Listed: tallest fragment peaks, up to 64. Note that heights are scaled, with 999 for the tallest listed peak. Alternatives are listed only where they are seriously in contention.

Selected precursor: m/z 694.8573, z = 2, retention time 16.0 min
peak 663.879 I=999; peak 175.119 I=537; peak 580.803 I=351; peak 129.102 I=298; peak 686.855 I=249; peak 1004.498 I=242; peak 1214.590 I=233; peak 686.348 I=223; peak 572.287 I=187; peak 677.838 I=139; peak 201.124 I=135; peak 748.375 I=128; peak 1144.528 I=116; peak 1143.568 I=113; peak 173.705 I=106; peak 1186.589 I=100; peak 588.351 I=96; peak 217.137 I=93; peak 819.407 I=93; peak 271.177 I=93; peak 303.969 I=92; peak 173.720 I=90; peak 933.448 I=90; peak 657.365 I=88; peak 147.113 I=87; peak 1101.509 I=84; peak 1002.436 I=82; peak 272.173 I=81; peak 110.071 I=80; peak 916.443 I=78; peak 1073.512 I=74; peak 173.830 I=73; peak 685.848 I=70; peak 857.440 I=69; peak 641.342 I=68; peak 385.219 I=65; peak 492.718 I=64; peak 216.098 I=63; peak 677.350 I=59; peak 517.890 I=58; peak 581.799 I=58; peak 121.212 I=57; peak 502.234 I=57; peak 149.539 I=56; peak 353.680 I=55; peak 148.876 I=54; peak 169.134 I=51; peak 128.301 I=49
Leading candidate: VERANAC[Carbamidomethyl]NSVIR
Estimated confidence: 99%
PTMs: carbamidomethylation on C7 | Chemical formula: C55H97N21O19S | Theoretical neutral mass: 1387.6990 Da | Precursor error: +0.7 ppm | Bonds covered: 9 of 11 | Source protein: Sarcoplasmic/endoplasmic reticulum calcium ATPase 1 (Atp2a1, Q8R429) | Location: 465-476 | Organism: Mus musculus | Precursor neutral mass: 1387.700 Da
Fragment matches:
- 175.12: y1
- 201.12: a2
- 271.18: y2-NH3
- 385.22: b3
- 492.72: b9-H2O²⁺
- 572.29: y10-NH3²⁺
- 580.80: y10²⁺
- 588.35: y5
- 641.34: b6
- 685.85: prec-H2O²⁺
- 686.35: prec-NH3²⁺
- 686.86: prec-NH3²⁺ iso1
- 748.38: y6
- 819.41: y7
- 916.44: y8-NH3
- 933.45: y8
- 1002.44: b9
- 1004.50: y9
- 1073.51: a10
- 1101.51: b10
- 1143.57: y10-NH3
- 1214.59: b11

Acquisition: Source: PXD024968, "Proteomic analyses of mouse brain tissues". Taxon: Mus musculus. Proteolytic enzyme: trypsin. Acquired on Q Exactive HF with HCD.